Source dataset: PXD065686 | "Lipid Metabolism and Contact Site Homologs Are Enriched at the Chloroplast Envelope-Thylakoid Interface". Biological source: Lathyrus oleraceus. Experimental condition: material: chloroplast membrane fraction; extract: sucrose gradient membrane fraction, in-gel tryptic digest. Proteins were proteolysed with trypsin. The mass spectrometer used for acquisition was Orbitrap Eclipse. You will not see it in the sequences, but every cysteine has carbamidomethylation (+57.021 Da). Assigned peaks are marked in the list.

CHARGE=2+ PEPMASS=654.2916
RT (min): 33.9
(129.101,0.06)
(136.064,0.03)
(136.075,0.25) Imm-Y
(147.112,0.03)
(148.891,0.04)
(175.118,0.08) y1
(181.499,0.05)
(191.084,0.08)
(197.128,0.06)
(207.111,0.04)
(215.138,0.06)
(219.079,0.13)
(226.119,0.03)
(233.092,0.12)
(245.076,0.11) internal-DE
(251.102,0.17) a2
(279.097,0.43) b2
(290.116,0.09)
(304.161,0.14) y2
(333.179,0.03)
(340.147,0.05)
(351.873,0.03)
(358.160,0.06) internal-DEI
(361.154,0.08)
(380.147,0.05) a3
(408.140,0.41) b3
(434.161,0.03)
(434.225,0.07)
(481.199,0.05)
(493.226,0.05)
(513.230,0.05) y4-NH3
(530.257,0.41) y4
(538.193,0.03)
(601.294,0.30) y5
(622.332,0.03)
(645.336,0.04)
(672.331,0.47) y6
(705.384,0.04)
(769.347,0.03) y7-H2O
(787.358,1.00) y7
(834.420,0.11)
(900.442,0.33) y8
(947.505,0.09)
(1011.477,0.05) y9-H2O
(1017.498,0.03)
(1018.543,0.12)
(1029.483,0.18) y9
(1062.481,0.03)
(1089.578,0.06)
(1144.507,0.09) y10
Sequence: YDEIDAAPEER (0.99)
Modifications: none | Calculated mass: 1306.5677 Da | Precursor mass error: +0.7 ppm | Residues whose order the peaks leave open: P8-E9